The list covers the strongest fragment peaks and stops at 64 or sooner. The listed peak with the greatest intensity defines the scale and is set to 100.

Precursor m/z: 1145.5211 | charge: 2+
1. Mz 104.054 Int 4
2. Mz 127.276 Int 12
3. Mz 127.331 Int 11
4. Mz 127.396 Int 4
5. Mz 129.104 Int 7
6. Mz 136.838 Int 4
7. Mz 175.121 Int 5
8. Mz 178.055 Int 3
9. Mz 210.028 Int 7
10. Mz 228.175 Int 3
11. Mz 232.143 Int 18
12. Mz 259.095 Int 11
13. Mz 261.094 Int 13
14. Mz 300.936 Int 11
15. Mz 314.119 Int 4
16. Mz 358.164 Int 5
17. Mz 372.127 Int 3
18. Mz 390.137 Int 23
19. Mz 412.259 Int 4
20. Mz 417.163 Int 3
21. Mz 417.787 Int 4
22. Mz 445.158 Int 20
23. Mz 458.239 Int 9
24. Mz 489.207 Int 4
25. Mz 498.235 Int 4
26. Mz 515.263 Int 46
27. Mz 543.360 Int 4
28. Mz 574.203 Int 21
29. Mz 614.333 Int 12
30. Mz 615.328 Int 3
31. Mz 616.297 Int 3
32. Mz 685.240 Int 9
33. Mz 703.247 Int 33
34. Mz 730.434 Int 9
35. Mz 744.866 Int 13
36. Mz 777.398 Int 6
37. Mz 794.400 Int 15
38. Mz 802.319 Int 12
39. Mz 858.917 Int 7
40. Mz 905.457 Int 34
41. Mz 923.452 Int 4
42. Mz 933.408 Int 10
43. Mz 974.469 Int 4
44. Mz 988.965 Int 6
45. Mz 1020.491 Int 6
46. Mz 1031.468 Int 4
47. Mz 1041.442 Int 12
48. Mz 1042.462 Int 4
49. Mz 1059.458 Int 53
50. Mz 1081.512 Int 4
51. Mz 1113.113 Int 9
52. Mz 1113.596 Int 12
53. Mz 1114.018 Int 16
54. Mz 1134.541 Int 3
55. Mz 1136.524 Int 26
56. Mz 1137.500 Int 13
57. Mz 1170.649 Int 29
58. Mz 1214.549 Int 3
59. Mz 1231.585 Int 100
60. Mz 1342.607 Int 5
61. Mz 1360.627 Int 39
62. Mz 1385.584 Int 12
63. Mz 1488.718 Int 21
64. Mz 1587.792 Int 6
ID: (pyro)-QWM(ox)EEVKEPNDQYVGPEGR
Reliability: medium
Also possible: (pyro)-QW(ox)MEEVKEPNDQYVGPEGR, very low
The doubt is over which residue is modified.
Annotation for the first candidate:
104.05 → immonium M
175.12 → y1
228.18 → internal VK
232.14 → y2
259.10 → internal EE
358.16 → internal EEV
417.16 → a3
445.16 → b3
458.24 → y4
498.24 → y5-NH3
515.26 → y5
574.20 → b4
614.33 → y6
616.30 → y11²⁺
685.24 → b5-H2O
703.25 → b5
744.87 → y13²⁺
777.40 → y7
794.40 → y14²⁺
802.32 → b6
858.92 → y15²⁺
905.46 → y8
923.45 → y16²⁺
1020.49 → y9
1031.47 → a8
1041.44 → b8-H2O
1059.46 → b8
1134.54 → y10
1136.52 → precursor-H2O²⁺
1214.55 → y11-NH3
1231.59 → y11
1342.61 → y12-H2O
1360.63 → y12
1385.58 → b11
1488.72 → y13
1587.79 → y14

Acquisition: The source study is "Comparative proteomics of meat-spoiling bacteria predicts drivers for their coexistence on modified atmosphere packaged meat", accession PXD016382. Conditions of this sample: material: bacterial cells; medium: meat simulation medium; time: exponential growth phase. Protease: trypsin. Acquisition details: instrument Q Exactive HF-X, fragmentation HCD.